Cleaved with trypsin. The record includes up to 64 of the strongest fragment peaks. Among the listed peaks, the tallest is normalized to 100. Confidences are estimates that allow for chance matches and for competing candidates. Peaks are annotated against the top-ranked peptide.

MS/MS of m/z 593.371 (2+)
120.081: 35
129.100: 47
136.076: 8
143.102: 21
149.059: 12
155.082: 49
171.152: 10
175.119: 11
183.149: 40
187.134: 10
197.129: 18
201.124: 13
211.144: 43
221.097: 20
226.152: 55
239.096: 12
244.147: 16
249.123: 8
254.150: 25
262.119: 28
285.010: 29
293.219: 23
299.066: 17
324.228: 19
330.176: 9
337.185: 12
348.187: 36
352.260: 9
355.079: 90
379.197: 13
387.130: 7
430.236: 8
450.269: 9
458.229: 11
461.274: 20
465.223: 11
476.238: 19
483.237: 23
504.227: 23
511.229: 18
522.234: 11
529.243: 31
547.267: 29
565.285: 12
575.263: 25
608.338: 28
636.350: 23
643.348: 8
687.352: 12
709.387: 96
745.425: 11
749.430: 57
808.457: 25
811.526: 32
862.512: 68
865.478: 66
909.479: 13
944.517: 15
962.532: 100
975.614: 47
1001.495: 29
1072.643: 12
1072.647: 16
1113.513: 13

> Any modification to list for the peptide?
No, none to report.

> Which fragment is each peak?
* 120.081 = imm F
* 175.119 = y1
* 183.149 = a2
* 211.144 = b2
* 324.228 = b3
* 636.350 = y5
* 749.430 = y6
* 862.512 = y7
* 1072.647 = y9

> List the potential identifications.
LPLILNFTVR
P(correct): 99%

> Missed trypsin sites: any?
Count: 0.

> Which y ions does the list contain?
y1, y5, y6, y7 and y9.

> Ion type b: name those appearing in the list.
b2 and b3.